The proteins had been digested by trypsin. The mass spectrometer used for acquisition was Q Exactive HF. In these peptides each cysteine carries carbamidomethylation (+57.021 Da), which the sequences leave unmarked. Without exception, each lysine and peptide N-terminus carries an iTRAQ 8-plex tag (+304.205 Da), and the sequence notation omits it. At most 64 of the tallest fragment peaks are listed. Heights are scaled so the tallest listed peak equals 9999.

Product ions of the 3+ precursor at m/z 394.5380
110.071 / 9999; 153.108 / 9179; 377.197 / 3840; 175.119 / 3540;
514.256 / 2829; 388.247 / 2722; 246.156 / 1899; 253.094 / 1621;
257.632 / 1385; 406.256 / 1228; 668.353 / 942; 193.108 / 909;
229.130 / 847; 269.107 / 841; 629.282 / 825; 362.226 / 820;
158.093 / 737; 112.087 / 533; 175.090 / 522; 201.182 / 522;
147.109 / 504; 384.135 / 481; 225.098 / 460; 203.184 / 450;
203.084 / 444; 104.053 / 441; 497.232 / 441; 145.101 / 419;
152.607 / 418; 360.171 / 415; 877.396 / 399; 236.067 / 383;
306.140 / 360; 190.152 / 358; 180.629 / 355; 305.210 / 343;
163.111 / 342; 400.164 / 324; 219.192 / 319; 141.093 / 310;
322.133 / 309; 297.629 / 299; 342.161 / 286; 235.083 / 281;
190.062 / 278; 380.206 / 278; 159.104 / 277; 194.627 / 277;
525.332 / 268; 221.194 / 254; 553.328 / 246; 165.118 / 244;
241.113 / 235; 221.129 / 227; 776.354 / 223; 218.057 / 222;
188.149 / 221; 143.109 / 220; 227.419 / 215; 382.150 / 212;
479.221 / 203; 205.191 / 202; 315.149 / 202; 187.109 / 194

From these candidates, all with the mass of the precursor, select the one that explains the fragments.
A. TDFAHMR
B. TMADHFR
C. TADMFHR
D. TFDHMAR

Chosen: D (TFDHMAR).

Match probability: 99%
Marked peaks: 104.053: Imm-M; 110.071: Imm-H; 112.087: Imm-R-17; 158.093: y1-17; 175.090: int(MA-28); 175.119: y1; 203.084: int(MA); 225.098: int(DH-28); 229.130: y2-17; 241.113: int(HM-28); 246.156: y2; 253.094: int(DH); 257.632: y4^2; 269.107: int(HM); 305.210: intact tag; 306.140: y5-18^2; 315.149: y5^2; 360.171: y3-17; 377.197: y3; 384.135: int(DHM); 400.164: int(FDH); 406.256: b1; 497.232: y4-17; 514.256: y4; 525.332: a2; 553.328: b2; 629.282: y5; 668.353: b3; 776.354: y6